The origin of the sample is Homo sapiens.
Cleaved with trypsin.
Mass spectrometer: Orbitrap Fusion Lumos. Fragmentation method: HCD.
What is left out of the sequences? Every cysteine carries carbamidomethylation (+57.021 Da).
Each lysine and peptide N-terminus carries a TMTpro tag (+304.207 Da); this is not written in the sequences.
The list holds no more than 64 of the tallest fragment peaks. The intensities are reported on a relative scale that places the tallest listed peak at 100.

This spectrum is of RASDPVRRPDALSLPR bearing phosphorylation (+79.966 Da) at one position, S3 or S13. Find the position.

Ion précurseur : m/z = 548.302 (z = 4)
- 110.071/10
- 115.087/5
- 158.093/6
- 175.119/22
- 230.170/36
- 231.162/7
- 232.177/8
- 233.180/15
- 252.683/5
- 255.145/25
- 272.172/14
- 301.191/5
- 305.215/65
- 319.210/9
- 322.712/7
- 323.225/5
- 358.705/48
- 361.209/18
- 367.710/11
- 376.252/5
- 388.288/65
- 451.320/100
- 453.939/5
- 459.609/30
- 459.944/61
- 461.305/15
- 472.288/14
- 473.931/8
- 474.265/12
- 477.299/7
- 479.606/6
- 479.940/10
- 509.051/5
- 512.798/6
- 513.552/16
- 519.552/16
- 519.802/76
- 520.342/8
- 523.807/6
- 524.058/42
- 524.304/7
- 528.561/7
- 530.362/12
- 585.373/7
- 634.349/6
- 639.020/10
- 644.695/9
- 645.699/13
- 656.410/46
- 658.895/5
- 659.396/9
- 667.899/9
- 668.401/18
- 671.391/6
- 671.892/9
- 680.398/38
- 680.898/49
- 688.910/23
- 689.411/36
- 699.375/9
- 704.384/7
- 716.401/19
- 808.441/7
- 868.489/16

Putting the modification on S3 matches y12³⁺ at 459.609, y6 at 656.410 and y12²⁺ at 688.910; putting it on S13 does not. The site of modification is S3; the peptide is RAS[Phospho]DPVRRPDALSLPR.

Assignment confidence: 0.99
Interpreted peaks: y1-NH3 = 158.093; y1 = 175.119; b1²⁺ = 231.162; y2-NH3 = 255.145; y2 = 272.172; b3-H3PO4²⁺ = 301.191; intact tag = 305.215; b4-H3PO4²⁺ = 358.705; y12³⁺ = 459.609; y4 = 472.288; y9²⁺ = 512.798; parent-H3PO4⁴⁺ = 523.807; y5 = 585.373; y6 = 656.410; y12-NH3²⁺ = 680.398; y12-NH3²⁺ 13C = 680.898; y12²⁺ = 688.910; y12²⁺ 13C = 689.411; b4-H3PO4 = 716.401; y8 = 868.489